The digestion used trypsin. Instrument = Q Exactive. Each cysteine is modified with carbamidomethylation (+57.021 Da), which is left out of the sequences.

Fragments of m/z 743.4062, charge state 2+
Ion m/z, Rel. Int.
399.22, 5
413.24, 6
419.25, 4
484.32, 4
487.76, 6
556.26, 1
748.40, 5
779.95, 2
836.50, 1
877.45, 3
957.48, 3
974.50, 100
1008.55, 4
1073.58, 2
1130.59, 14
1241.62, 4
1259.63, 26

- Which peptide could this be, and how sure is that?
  {"LIEGVPETLDMLR": 0.99}

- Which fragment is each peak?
  b4 413.24
y8^2 487.76
internal-PETLD 556.26
y6 748.40
y7 877.45
y8-17 957.48
y8 974.50
y9 1073.58
y10 1130.59
y11-18 1241.62
y11 1259.63

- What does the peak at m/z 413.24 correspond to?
  m/z 413.24 is labelled b4, which refers to the first 4 residues (LIEG), charge 1+.

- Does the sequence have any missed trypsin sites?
  Count: 0.